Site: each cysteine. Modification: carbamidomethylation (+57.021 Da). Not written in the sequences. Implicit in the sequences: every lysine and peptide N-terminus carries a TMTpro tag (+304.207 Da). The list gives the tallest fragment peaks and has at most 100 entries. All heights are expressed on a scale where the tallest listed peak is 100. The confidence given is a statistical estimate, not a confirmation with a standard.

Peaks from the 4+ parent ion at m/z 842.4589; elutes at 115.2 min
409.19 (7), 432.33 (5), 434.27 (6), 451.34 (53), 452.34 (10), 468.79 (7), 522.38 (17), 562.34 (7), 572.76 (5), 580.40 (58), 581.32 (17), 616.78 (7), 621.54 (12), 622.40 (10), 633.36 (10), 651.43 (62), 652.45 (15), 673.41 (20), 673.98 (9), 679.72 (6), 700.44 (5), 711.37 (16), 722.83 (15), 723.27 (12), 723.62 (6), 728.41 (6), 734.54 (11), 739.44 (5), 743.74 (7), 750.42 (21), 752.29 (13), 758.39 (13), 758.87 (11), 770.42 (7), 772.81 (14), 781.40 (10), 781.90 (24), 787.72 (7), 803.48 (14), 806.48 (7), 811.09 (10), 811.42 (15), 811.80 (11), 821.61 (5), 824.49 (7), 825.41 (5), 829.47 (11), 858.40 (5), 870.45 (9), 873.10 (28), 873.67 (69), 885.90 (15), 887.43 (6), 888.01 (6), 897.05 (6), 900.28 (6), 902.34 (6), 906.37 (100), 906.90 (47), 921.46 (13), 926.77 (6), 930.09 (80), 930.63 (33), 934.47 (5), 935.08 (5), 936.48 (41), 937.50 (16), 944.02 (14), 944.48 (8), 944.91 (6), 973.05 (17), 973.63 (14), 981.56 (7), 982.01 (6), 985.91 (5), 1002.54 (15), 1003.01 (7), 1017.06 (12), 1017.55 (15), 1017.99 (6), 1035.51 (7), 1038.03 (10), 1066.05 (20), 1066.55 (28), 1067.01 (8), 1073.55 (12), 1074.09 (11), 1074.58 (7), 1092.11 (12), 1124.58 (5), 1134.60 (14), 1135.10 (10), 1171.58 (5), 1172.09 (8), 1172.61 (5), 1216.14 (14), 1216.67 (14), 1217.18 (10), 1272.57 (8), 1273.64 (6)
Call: SDVCAVPAAGIVAEAM(ox)VALTLADAVAEK
Reliability: 0.90
Other possibilities: n/a
Calculated monoisotopic mass: 3365.8072 Da; Bonds covered: 8 of 27; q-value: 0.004; Source protein: Chorismate synthase (aroC, A0A291Q388); Location: 347-374; Taxon: Streptomyces formicae; Neutral mass: 3365.806 Da
Annotation: 434.27 -> y1-NH3, 451.34 -> y1, 452.34 -> y1 M+1, 562.34 -> y2-H2O, 580.40 -> y2, 581.32 -> y2 M+1, 633.36 -> y3-H2O, 651.43 -> y3, 652.45 -> y3 M+1, 750.42 -> y4, 803.48 -> y5-H2O, 821.61 -> y5, 936.48 -> b6 or y6, 981.56 -> b17++, 1017.06 -> b18++, 1073.55 -> b19++, 1216.14 -> y22++ or b22++

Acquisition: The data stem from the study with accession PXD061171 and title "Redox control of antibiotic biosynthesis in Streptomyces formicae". The sample material stems from Streptomyces formicae. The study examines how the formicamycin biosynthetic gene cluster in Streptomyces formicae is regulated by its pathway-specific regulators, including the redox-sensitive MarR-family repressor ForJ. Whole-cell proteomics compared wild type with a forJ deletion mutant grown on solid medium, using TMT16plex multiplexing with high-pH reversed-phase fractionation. Sample details: material: whole-cell biomass; medium: SFM agar; time: 5 days growth. The sample was digested using trypsin. Run on Orbitrap Eclipse, fragmented with CID. The fragment scans are low resolution (about ±0.5 m/z).